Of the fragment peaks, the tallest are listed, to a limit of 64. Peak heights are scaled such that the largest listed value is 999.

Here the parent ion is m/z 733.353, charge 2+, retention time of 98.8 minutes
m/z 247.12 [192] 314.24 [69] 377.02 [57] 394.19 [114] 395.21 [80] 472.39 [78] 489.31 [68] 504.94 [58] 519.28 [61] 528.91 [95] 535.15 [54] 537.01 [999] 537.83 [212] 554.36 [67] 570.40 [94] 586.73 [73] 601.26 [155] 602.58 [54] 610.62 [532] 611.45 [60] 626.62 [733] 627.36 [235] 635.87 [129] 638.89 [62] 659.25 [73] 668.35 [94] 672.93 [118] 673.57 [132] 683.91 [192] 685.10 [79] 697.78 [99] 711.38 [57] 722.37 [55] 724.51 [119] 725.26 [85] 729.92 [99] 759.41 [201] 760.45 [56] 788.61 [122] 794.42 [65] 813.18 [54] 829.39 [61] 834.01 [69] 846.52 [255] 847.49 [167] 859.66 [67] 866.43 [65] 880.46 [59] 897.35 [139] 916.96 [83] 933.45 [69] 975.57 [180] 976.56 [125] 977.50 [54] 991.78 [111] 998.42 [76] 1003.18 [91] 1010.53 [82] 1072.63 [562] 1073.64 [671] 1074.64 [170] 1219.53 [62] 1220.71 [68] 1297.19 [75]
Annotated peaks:
mz,ion
759.41,y7
846.52,y8 +S
975.57,y9 +E
1072.63,y10 +P
537.01,y10 2+
1219.53,y11 +F
610.62,y11 2+
247.12,b2 +MD
394.19,b3 +F
794.42,b7
829.39,y8-NH3
601.26,y5 or y11-H2O 2+
724.51,precursor-H2O 2+
760.45,y7 13C
847.49,y8 13C
976.56,y9 13C
Candidate sequences:
- MDFPESSAIEALR	0.98
Bonds covered: 6 of 12
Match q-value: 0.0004
Protein: Protein SON (SON, P18583)
Location: 326-338
Residues whose order the peaks leave open: M1-D2, A8-R13

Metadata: The sample material stems from Homo sapiens. Cleavage enzyme: trypsin. Fragmentation by CID; spectra measured on Orbitrap Fusion. Fragment m/z values are accurate only to about 0.5.